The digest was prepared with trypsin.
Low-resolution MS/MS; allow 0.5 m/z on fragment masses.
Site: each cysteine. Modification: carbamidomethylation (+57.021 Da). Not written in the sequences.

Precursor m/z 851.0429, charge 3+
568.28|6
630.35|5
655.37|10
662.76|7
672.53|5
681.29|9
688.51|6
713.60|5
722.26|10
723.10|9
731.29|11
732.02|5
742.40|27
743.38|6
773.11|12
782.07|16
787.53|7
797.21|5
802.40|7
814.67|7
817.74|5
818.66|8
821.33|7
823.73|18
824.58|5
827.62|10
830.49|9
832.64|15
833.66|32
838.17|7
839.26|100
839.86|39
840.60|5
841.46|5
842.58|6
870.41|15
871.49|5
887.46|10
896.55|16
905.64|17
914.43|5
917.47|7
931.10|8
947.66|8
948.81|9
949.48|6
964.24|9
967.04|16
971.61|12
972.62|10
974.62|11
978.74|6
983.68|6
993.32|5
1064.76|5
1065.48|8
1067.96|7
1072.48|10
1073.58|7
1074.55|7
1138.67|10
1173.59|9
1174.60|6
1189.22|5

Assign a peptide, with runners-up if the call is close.
YHAGSGDGGTATTTTTTTQSSYETR 0.99

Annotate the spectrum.
mz,ion
742.40,y(6)
905.64,b(19)^2+
896.55,b(19)-H2O^2+
782.07,b(17)-H2O^2+
870.41,y(7)
832.64,b(18)-H2O^2+
971.61,y(8)
1138.67,b(23)^2+
1072.48,y(9)
655.37,y(5)
1173.59,y(10)
1073.58,y(9) isotope
802.40,b(9)
1174.60,y(10) isotope
568.28,y(4)
743.38,y(6) isotope
841.46,b(18)^2+
871.49,y(7) isotope
1189.22,b(24)^2+

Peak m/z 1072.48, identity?
The ion observed at m/z 1072.48 is y(9). It represents the last 9 residues (TTQSSYETR), charge 1+.

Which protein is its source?
CKLF-like MARVEL transmembrane domain-containing protein 4 (CGI_10010483, K1PR60), residues 156 to 180.

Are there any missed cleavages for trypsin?
Zero missed sites.

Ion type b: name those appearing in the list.
b9, b18, b19, b23 and b24.